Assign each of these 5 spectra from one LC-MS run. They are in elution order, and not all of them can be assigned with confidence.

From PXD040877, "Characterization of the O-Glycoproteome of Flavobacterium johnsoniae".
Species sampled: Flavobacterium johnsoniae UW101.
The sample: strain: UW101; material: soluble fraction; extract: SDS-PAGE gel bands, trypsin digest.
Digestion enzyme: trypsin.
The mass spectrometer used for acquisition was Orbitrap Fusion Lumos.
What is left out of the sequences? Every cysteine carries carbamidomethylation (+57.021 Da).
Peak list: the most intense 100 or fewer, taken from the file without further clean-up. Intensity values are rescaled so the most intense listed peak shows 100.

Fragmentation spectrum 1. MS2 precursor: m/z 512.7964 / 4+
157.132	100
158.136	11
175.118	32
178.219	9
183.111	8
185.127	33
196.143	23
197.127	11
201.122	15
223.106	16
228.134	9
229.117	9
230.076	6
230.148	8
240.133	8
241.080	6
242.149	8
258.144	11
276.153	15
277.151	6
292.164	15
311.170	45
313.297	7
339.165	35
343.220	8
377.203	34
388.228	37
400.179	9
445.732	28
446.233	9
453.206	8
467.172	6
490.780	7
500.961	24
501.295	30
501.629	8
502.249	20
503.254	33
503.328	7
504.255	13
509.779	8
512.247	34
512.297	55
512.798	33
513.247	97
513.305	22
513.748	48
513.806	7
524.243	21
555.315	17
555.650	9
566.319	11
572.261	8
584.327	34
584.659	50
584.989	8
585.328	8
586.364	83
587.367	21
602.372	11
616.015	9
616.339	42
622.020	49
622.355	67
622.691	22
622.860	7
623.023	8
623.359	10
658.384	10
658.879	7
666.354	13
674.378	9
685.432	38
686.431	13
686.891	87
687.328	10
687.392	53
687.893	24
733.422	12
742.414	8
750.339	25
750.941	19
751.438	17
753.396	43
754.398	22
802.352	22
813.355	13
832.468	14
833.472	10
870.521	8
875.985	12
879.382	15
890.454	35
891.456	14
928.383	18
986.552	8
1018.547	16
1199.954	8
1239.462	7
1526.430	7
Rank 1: AILSYKGALLKHHLDGGVR
Conf.: 99%
Competing matches: nothing close
Elemental formula: C93H154N28O24 | Matched intensity: 56% | Bonds covered: 14 of 18 | Taxon: Flavobacterium johnsoniae
Ion assignments: y1+ = 175.118 | y4+ = 388.228 | y5+ = 503.254 | y6+ = 616.339 | y7+ = 753.396 | y7++ = 377.203 | y8+ = 890.454 | y8++ = 445.732 | y9+ = 1018.547 | y9++ = 509.779 | y10++ = 566.319 | y12++ = 658.384 | y13++ = 686.891 | y14++ = 750.941 | y14+++ = 500.961 | y15++ = 832.468 | y15+++ = 555.315 | y16++ = 875.985 | y16+++ = 584.327 | y17+++ = 622.020 | b2+ = 185.127 | b7+ = 733.422 | a2+ = 157.132 | precursor++++ = 512.798 | int. LS-H2O = 183.111 | int. LS = 201.122 | int. LD = 229.117 | int. DGG = 230.076 | int. GAL = 242.149 | int. YK = 292.164 | a2+ M+1 = 158.136 | y8++ M+1 = 446.233 | y14+++ M+1 = 501.295 | y14+++ M+2 = 501.629 | y5+ M+1 = 504.255 | y15+++ M+1 = 555.650 | y16+++ M+1 = 584.659 | y16+++ M+2 = 584.989 | y16+++ M+3 = 585.328 | y17+++ M+1 = 622.355 | y17+++ M+2 = 622.691 | y17+++ M+3 = 623.023 | y12++ M+1 = 658.879 | y13++ M+1 = 687.392 | y13++ M+2 = 687.893 | y14++ M+1 = 751.438 | y7+ M+1 = 754.398 | y8+ M+1 = 891.456

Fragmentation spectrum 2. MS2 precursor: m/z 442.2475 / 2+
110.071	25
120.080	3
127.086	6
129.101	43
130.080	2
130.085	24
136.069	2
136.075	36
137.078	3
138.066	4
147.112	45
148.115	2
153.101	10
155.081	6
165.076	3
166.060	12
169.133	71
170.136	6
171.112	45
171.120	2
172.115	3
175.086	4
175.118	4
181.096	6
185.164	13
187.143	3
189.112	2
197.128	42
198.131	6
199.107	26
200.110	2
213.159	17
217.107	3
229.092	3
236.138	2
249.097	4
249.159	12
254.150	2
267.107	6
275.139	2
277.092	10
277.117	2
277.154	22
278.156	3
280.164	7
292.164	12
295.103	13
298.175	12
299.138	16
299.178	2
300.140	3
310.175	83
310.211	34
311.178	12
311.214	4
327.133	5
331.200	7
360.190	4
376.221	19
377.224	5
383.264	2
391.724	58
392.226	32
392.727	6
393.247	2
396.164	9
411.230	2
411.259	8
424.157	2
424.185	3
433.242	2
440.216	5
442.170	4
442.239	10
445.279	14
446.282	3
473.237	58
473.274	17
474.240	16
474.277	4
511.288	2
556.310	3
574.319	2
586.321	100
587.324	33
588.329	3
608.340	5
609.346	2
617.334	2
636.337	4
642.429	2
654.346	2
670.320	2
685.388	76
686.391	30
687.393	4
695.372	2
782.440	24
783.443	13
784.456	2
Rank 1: TPVLYYK
Conf.: 99%
Competing matches: nothing close
Elemental formula: C44H66N8O11 | Matched intensity: 84% | Bonds covered: 6 of 6 | Taxon: Flavobacterium johnsoniae
Ion assignments: y1+ = 147.112 | y2+ = 310.175 | y3+ = 473.237 | y4+ = 586.321 | y5+ = 685.388 | y6+ = 782.440 | y6++ = 391.724 | b2+ = 199.107 | b3+ = 298.175 | b4+ = 411.259 | b5+ = 574.319 | y1-H2O+ = 129.101 | y1-NH3+ = 130.085 | y2-H2O+ = 292.164 | b2-H2O+ = 181.096 | b3-H2O+ = 280.164 | b4-H2O+ = 393.247 | b5-H2O+ = 556.310 | a2+ = 171.112 | a4+ = 383.264 | precursor-H2O++ = 433.242 | int. PV-CO = 169.133 | int. VL-CO = 185.164 | int. PV = 197.128 | int. VL = 213.159 | int. LY-CO = 249.159 | int. LY = 277.154 | int. YY-CO = 299.138 | int. PVL = 310.211 | int. YY = 327.133 | int. VLY = 376.221 | int. LYY = 440.216 | int. PVLY = 473.274 | int. PVLYY = 636.337 | imm(Y) = 136.075 | imm(Y) M+1 = 137.078 | y1+ M+1 = 148.115 | int. PV-CO M+1 = 170.136 | a2+ M+1 = 172.115 | int. PV M+1 = 198.131 | b2+ M+1 = 200.110 | int. LY M+1 = 278.156 | b3+ M+1 = 299.178 | int. YY-CO M+1 = 300.140 | y2+ M+1 = 311.178 | int. PVL M+1 = 311.214 | int. VLY M+1 = 377.224 | y6++ M+1 = 392.226 | y6++ M+2 = 392.727 | y3+ M+1 = 474.240 | int. PVLY M+1 = 474.277 | y4+ M+1 = 587.324 | y4+ M+2 = 588.329 | y5+ M+1 = 686.391 | y5+ M+2 = 687.393 | y6+ M+1 = 783.443

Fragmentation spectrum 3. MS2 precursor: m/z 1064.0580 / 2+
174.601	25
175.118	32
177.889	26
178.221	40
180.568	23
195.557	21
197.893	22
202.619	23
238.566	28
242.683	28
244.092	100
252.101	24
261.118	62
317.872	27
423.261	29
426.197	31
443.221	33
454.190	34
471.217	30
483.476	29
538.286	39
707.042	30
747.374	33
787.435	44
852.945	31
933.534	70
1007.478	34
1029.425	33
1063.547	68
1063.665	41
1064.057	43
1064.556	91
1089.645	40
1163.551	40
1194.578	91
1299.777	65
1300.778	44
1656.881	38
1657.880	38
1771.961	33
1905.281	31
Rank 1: GADQVENNPLRPGLKDYIK
Conf.: 90%
Competing matches: nothing close
Elemental formula: C93H151N27O30 | Matched intensity: 50% | Bonds covered: 7 of 18 | Taxon: Flavobacterium johnsoniae
Ion assignments: y3+ = 423.261 | y4+ = 538.286 | y8+ = 933.534 | y9+ = 1089.645 | y11+ = 1299.777 | y14+ = 1656.881 | b3+ = 244.092 | b5+ = 471.217 | b11+ = 1194.578 | b16++ = 852.945 | b5-NH3+ = 454.190 | a5+ = 443.221 | precursor++ = 1064.057 | precursor++ M+1 = 1064.556 | y11+ M+1 = 1300.778 | y14+ M+1 = 1657.880

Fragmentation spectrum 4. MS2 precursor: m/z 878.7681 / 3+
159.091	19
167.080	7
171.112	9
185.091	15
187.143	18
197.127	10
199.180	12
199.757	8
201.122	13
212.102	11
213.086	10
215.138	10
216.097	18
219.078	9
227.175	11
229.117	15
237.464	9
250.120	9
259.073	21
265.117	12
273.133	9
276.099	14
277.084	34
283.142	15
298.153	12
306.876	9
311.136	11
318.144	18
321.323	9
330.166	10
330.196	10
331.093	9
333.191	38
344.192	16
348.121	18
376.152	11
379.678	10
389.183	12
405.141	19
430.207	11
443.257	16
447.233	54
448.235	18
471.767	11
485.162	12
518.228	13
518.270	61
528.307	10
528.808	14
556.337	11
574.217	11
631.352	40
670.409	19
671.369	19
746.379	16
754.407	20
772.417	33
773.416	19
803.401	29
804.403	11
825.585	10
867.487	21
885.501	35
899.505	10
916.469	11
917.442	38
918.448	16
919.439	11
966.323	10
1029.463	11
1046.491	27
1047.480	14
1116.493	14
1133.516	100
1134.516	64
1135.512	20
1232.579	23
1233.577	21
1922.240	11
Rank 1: SQKVDLTILGAM[Oxidation]EVSENGDIANWK
Conf.: 99%
Competing matches: nothing close
Elemental formula: C113H184N30O40S | Matched intensity: 75% | Bonds covered: 17 of 23 | Taxon: Flavobacterium johnsoniae
Ion assignments: y2+ = 333.191 | y3+ = 447.233 | y4+ = 518.270 | y5+ = 631.352 | y6+ = 746.379 | y7+ = 803.401 | y8+ = 917.442 | y9+ = 1046.491 | y10+ = 1133.516 | y11+ = 1232.579 | b2+ = 216.097 | b3+ = 344.192 | b4+ = 443.257 | b6+ = 671.369 | b7+ = 772.417 | b8+ = 885.501 | b10++ = 528.307 | y3-NH3+ = 430.207 | y9-NH3+ = 1029.463 | y10-NH3+ = 1116.493 | b7-H2O+ = 754.407 | b8-H2O+ = 867.487 | int. LG = 171.112 | int. LT-CO = 187.143 | int. LT-H2O = 197.127 | int. IL-CO = 199.180 | int. DL-CO = 201.122 | int. LT = 215.138 | int. AM[Oxidation] = 219.078 | int. IL = 227.175 | int. DL = 229.117 | int. M[Oxidation]E-H2O = 259.073 | int. GAM[Oxidation] = 276.099 | int. M[Oxidation]E = 277.084 | int. DLT = 330.166 | int. AM[Oxidation]E = 348.121 | int. M[Oxidation]EV = 376.152 | int. LGAM[Oxidation] = 389.183 | int. GAM[Oxidation]E = 405.141 | imm(W) = 159.091 | y3+ M+1 = 448.235 | b7+ M+1 = 773.416 | y7+ M+1 = 804.403 | y8+ M+1 = 918.448 | y10+ M+1 = 1134.516 | y10+ M+2 = 1135.512 | y11+ M+1 = 1233.577

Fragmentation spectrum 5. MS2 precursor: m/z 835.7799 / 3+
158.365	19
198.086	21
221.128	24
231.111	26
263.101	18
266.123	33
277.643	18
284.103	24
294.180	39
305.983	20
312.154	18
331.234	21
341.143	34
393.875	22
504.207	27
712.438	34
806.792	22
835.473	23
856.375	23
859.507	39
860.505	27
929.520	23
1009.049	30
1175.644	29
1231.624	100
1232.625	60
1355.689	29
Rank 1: KPM[Oxidation]LILFTASGVPENLQNEIFK
Conf.: 60%
Competing matches: something unlisted (40%)
Ion assignments: y2+ = 294.180 | y10+ = 1231.624 | b6+ = 712.438 | b7+ = 859.507 | b11+ = 1175.644 | int. PEN = 341.143 | b7+ M+1 = 860.505 | y10+ M+1 = 1232.625